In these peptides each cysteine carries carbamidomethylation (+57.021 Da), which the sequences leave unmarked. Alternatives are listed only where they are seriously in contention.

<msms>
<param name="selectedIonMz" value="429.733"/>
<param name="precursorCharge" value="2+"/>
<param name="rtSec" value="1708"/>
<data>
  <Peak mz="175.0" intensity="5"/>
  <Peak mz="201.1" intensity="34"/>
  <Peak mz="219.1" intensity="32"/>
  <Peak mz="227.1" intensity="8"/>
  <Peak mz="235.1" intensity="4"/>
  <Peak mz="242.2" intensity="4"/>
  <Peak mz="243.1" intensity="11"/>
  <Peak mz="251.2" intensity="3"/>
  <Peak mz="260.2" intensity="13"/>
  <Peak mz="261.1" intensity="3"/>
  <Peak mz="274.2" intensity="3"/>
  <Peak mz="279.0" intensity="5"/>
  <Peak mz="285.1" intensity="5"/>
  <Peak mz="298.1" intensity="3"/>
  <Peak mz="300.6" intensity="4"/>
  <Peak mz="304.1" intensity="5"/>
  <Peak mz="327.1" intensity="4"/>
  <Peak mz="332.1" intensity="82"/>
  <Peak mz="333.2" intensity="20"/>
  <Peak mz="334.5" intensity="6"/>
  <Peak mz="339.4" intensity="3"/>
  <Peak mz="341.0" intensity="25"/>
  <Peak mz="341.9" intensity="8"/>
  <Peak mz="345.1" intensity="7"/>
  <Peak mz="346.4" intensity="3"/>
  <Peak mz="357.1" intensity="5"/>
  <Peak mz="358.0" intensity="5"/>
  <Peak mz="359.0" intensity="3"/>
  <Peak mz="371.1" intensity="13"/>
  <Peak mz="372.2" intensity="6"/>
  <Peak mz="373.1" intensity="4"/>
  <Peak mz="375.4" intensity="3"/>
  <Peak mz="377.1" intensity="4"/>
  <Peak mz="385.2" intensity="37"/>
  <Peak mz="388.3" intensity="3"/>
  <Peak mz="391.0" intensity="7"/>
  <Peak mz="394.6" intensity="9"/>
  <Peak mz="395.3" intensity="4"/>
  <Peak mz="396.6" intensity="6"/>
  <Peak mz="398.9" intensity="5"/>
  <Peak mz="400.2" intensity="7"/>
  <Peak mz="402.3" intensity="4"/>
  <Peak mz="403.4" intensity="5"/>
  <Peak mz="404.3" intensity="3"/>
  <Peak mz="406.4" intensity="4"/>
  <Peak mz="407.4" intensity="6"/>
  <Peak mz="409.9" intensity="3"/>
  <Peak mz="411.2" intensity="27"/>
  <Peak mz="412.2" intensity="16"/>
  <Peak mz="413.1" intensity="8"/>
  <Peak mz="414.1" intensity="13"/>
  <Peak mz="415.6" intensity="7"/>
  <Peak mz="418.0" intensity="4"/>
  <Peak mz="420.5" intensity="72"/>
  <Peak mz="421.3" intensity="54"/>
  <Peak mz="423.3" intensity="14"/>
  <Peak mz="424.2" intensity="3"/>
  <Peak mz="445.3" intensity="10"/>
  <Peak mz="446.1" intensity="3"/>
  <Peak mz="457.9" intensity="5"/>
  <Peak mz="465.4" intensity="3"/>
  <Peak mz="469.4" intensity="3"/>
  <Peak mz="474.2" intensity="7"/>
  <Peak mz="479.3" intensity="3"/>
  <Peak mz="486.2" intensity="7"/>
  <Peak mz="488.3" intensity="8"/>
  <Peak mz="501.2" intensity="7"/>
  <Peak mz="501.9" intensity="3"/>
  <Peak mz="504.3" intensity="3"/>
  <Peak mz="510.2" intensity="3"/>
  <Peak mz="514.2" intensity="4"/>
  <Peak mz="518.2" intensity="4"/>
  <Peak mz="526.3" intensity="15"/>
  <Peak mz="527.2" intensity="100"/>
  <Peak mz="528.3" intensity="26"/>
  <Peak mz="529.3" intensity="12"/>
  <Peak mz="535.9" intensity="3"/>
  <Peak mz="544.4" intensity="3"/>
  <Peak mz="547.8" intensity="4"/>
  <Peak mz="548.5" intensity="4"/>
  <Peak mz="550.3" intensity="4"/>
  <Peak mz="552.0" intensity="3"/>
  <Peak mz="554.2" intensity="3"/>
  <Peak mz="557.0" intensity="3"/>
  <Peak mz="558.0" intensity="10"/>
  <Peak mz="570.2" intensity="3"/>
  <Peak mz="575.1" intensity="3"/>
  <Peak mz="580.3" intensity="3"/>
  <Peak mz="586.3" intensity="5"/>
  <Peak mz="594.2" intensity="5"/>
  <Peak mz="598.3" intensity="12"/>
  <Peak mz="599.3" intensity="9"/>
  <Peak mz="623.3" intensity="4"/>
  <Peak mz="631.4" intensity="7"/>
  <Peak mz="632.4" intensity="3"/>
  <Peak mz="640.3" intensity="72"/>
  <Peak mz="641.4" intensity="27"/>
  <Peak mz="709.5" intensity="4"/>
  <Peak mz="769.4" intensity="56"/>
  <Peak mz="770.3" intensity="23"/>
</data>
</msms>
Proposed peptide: AVNEIIEA
Certainty: 0.95
Mods: none
Molecular formula: C37H63N9O14
Matched intensity: 43%
Bonds covered: 5 of 7
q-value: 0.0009
Measured neutral mass: 857.451 Da
Stretches of unproven order: A1-N3
Annotated peaks: y2 = 219.1; b3 = 285.1; y3 = 332.1; b4 = 414.1; parent-H2O^2 = 420.5; y4 = 445.3; y4 isotope = 446.1; b5-NH3 = 510.2; b5 = 527.2; b5 isotope = 528.3; b6-NH3 = 623.3; b6 = 640.3; b6 isotope = 641.4; b7 = 769.4

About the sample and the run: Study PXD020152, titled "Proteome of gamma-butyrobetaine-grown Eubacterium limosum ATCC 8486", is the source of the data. Sample origin: Eubacterium limosum. Conditions of this sample: strain: ATCC 8486; genome: CP019962.1; material: cells; treatment: gamma-butyrobetaine as growth substrate; dose: 50 mM; medium: defined anaerobic low salt medium. The protease here was trypsin. Instrument for these spectra: Orbitrap Fusion. Low-resolution MS/MS; allow 0.5 m/z on fragment masses.